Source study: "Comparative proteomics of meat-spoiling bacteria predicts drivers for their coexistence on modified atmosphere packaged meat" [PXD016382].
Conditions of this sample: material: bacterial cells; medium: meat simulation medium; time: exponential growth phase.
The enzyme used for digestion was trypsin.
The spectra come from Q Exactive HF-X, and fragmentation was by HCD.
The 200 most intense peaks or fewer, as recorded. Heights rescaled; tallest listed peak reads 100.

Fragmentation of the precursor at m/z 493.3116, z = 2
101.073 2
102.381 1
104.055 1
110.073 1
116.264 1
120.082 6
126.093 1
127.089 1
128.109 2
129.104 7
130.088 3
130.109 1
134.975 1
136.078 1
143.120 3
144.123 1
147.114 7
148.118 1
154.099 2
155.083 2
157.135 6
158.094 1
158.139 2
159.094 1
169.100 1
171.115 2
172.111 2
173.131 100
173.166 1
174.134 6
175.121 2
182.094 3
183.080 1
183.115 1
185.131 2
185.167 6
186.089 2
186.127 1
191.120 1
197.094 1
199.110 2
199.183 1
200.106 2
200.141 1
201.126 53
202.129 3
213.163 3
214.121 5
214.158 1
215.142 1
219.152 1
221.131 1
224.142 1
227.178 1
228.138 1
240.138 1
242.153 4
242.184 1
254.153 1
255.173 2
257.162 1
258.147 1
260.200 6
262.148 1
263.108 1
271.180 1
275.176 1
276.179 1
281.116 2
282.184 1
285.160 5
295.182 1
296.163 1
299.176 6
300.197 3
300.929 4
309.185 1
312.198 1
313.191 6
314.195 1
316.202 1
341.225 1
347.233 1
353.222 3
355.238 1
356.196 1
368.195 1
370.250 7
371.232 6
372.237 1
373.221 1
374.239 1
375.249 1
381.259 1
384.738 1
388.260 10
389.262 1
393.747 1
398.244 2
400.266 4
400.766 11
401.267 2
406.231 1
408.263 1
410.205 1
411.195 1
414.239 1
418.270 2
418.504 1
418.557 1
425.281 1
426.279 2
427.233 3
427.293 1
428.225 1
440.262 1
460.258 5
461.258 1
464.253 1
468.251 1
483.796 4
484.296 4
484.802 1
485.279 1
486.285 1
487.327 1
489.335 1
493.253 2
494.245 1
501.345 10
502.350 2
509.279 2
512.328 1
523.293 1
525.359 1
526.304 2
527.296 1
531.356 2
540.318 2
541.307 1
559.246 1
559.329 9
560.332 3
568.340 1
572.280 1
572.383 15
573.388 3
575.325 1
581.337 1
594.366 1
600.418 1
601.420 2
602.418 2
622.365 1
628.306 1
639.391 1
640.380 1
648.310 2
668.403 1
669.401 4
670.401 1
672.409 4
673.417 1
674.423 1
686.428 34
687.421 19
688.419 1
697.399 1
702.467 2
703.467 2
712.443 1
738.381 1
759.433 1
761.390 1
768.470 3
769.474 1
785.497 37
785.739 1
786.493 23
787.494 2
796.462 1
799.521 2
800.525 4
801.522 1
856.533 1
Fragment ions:
173.13	a2
201.13	b2
785.50	y7
686.43	y6
572.38	y5
501.35	y4
388.26	y3
129.10	y1-18
147.11	y1
370.25	y3-18
185.17	LV-28 internal
260.20	y2
157.14	AI-28 internal
313.19	AIQ internal
299.18	NAI internal
174.13	a2+i
371.23	y3-17
214.12	VN internal
285.16	VNA internal
242.15	IQ internal
669.40	y6-17
427.23	NAIQ internal
300.20	b3
573.39	y5+i
768.47	y7-17
213.16	LV internal
130.09	y1-17
202.13	b2+i
502.35	y4+i
185.13	AI internal
186.09	NA internal
398.24	LVNA internal
158.14	AI-28 internal+i
101.07	immonium Q
426.28	AIQL internal
485.28	b5
389.26	y3+i
670.40	y6-17+i
372.24	y3-17+i
769.47	y7-17+i
214.16	IQ-28 internal
314.20	AIQ internal+i
355.24	IQL internal
282.18	b3-18
148.12	y1+i
183.12	b2-18
468.25	b5-17
186.13	VN-28 internal
158.09	NA-28 internal
414.24	b4
581.34	b6-17
486.29	b5+i
384.74	y7-17(2+)
130.11	y1-18+i
Leading candidate: SLVNAIQLK, probability 99%
Elemental formula: C44H80N12O13
Error: +12.0 ppm
Explained intensity: 63%
Observed mass: 984.609 Da
Order not shown by the fragments: S1-L2